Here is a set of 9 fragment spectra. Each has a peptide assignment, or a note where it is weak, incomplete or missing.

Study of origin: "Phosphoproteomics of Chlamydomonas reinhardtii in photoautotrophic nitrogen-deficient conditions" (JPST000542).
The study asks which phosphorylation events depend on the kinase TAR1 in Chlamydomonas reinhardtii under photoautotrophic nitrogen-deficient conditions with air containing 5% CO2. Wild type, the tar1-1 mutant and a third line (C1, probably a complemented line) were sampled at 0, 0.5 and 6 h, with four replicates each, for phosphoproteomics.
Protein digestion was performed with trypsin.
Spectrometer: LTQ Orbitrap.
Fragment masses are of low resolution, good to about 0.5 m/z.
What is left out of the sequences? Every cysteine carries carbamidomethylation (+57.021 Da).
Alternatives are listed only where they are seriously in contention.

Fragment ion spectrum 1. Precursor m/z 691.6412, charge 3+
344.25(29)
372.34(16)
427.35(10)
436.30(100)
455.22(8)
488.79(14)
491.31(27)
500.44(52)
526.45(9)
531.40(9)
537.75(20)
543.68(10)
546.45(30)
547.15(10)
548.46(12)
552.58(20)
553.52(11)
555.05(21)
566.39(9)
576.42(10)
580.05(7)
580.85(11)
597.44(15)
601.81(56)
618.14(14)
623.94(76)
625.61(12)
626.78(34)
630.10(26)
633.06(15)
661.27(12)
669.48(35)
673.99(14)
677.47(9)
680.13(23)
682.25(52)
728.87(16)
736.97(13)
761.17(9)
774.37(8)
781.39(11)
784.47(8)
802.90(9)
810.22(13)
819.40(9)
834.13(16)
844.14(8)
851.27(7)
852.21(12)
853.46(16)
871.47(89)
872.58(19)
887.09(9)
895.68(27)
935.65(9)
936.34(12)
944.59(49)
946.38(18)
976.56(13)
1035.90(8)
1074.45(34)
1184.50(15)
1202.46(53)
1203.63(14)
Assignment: GQPGDGS[+79.9663]GPLQQPSPAM[+15.9949]PGAK (prob. 99%)
Matched peaks: 344.25: y7^2+, 372.34: y4, 436.30: y9^2+, 455.22: b5, 488.79: b11-H3PO4^2+, 500.44: y10^2+, 537.75: b11^2+, 601.81: b12^2+, 669.48: y13^2+, 728.87: b16-H3PO4^2+, 774.37: y8, 781.39: y15^2+, 810.22: y16^2+, 853.46: y9-H2O, 871.47: y9, 872.58: y9 iso1, 895.68: y19-H3PO4^2+ or y18^2+, 944.59: y19^2+, 946.38: b10, 1074.45: b11, 1184.50: b12-H2O, 1202.46: b12, 1203.63: b12 iso1

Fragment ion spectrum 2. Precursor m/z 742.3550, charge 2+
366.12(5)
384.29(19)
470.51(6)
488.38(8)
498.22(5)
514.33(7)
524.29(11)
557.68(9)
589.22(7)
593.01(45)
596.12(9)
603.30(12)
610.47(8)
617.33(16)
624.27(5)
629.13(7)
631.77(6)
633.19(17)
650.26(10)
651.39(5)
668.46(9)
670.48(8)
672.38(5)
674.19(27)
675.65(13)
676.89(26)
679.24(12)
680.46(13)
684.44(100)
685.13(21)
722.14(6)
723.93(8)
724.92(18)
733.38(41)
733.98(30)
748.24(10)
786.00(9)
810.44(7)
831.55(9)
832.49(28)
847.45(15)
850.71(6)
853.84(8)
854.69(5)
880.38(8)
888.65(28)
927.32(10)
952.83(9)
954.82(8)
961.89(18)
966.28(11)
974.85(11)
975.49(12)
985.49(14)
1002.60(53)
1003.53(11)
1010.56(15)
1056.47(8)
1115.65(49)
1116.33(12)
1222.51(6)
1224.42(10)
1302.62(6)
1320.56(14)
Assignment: NSS[+79.9663]LNGLTEEVIK (prob. 50%); NS[+79.9663]SLNGLTEEVIK (prob. 50%)
The peaks do not settle the modification site.
Matched peaks, assuming the first: 384.29: b4-H3PO4, 470.51: y4-H2O, 488.38: y4, 498.22: b5-H3PO4, 593.01: y11-H3PO4^2+, 596.12: b5, 617.33: y5, 668.46: b7-H3PO4, 733.38: precursor-H2O^2+, 748.24: b7-H2O, 831.55: y7, 888.65: y8, 985.49: y9-NH3, 1002.60: y9, 1003.53: y9 iso1, 1115.65: y10, 1224.42: b11, 1320.56: b12-NH3

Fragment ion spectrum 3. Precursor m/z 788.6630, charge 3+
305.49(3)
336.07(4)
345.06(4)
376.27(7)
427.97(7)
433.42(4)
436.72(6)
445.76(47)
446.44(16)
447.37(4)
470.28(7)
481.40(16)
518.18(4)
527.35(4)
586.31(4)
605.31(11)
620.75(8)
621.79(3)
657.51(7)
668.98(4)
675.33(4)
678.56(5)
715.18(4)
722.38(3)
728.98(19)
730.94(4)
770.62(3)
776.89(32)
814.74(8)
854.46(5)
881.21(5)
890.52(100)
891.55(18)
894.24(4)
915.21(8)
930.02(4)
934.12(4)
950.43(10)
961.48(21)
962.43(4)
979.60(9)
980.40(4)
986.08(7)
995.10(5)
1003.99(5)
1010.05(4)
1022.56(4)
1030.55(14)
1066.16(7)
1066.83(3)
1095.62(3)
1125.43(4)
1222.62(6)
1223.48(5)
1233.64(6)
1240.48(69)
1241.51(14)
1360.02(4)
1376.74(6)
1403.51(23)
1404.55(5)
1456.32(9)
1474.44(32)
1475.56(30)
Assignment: AAVVES[+79.9663]DEEDDYAPSTSAAAASK (prob. 99%)
Matched peaks: 376.27: y4, 445.76: y10^2+, 470.28: b5, 481.40: y11^2+, 605.31: y7, 728.98: b13-H2O^2+, 881.21: b8, 890.52: y10, 891.55: y10 iso1, 950.43: b18-H2O^2+, 961.48: y11, 962.43: y11 iso1, 995.10: b19^2+, 1030.55: b20^2+, 1066.16: b21^2+, 1125.43: b10, 1240.48: b11, 1241.51: b11 iso1, 1403.51: b12, 1404.55: b12 iso1, 1474.44: b13, 1475.56: b13 iso1

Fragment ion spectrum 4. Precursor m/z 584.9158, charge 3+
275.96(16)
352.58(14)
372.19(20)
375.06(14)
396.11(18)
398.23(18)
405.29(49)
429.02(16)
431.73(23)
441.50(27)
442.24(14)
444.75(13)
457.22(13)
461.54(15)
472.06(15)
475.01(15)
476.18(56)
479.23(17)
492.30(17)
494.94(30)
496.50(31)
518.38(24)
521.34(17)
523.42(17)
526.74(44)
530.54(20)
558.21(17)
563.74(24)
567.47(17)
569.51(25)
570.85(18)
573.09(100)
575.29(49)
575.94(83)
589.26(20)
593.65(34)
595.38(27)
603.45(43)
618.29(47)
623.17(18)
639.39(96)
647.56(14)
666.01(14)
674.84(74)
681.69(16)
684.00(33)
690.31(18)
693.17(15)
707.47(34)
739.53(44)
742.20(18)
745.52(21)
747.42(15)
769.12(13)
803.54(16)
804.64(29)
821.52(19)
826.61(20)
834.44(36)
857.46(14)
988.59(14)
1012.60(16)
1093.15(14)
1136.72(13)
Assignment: GSGS[+79.9663]PEPGGLSEAAAEEK (prob. 85%); GS[+79.9663]GSPEPGGLSEAAAEEK (prob. 15%)
The peaks do not settle the modification site.
Matched peaks, assuming the first: 405.29: y3, 476.18: y4, 618.29: y6, 639.39: b14^2+, 666.01: b15-H2O^2+, 674.84: b15^2+, 690.31: b16-H3PO4^2+, 693.17: y14^2+, 739.53: b16^2+, 747.42: y7, 821.52: b10-H3PO4, 834.44: y8

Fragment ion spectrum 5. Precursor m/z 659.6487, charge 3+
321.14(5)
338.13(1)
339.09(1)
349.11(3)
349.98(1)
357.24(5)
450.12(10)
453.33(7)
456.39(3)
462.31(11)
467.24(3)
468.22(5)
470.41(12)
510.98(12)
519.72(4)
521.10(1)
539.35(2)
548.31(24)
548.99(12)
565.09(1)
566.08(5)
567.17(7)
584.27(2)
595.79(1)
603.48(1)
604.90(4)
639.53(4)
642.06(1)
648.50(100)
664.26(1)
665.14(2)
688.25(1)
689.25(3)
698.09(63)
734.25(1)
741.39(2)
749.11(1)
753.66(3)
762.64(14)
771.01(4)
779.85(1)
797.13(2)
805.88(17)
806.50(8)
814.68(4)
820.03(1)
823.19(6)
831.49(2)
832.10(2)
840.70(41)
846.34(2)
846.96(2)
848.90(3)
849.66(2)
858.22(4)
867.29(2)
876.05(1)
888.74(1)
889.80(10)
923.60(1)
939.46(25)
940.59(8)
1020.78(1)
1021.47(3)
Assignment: QAS[+79.9663]SEVSLRPTSSVFSSK (prob. 90%); QASS[+79.9663]EVSLRPTSSVFSSK (prob. 10%)
The peaks do not settle the modification site.
Matched peaks, assuming the first: 321.14: y3, 349.11: b3-H2O, 450.12: y4-H2O, 468.22: y4, 470.41: y9^2+, 510.98: b9-H2O^2+, 548.31: y10^2+, 566.08: b5-NH3, 567.17: y5, 584.27: b6-H3PO4, 604.90: y11^2+, 648.50: y12^2+, 698.09: y13^2+, 762.64: y14^2+, 805.88: y15^2+, 840.70: y16-H3PO4^2+, 867.29: b17-H3PO4^2+, 889.80: y16^2+, 939.46: y9

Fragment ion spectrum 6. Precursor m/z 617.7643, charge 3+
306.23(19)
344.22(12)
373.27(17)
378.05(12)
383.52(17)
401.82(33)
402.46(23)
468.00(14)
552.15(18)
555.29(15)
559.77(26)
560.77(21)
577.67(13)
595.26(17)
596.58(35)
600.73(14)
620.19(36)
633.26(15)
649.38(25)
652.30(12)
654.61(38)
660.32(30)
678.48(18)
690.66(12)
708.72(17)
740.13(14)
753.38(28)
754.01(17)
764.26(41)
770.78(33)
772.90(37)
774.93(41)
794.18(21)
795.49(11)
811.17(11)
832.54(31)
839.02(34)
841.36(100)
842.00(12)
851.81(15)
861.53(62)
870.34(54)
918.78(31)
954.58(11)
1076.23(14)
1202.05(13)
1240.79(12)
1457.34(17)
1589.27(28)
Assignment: unidentified

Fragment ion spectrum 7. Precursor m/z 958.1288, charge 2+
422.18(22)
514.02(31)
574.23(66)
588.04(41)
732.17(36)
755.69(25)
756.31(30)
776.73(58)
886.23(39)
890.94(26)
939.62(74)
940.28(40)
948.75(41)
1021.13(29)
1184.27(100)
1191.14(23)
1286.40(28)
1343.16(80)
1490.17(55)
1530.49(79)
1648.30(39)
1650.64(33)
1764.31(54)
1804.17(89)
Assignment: unknown

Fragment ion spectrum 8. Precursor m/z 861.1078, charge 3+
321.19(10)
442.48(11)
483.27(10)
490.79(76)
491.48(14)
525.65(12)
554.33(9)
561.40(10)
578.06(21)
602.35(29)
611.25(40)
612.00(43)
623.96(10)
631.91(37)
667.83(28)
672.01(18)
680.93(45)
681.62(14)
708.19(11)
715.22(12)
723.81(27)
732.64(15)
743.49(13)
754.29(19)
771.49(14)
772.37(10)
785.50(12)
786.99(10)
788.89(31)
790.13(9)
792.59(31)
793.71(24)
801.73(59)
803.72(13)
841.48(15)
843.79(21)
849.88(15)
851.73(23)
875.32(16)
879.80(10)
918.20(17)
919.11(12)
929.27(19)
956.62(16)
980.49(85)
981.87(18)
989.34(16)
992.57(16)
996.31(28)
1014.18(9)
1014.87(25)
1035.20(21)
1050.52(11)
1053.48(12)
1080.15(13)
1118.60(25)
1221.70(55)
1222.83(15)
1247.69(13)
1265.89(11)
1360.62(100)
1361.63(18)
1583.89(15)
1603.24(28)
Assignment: S[+79.9663]AGGAVQRPTIEIPGSPPGPPPPPPK (prob. 75%); SAGGAVQRPT[+79.9663]IEIPGSPPGPPPPPPK (prob. 15%)
The peaks do not settle the modification site.
Matched peaks, assuming the first: 442.48: y9^2+, 490.79: y10^2+, 611.25: y13^2+, 631.91: b13-H3PO4^2+, 667.83: y14^2+, 672.01: b13-H2O^2+, 680.93: b13^2+, 732.64: y15^2+, 788.89: y16^2+, 792.59: b16-H2O^2+, 801.73: b16^2+, 849.88: b17^2+ or b18-H3PO4^2+, 980.49: y10, 1050.52: y11-NH3, 1118.60: b11, 1221.70: y13, 1222.83: y13 iso1, 1247.69: b12, 1360.62: b13, 1361.63: b13 iso1

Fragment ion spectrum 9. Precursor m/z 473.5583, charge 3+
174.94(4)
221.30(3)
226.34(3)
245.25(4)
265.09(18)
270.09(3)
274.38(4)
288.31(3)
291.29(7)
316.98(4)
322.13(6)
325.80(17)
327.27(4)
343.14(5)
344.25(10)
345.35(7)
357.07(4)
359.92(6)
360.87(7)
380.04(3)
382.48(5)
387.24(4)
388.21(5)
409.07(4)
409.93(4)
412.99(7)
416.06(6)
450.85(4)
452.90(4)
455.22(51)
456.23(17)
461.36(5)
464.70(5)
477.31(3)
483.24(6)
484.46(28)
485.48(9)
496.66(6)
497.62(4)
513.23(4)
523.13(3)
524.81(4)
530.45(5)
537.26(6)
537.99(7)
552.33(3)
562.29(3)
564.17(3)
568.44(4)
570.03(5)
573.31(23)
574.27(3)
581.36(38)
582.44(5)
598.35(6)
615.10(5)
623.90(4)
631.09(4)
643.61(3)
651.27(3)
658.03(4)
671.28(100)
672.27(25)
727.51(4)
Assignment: no confident match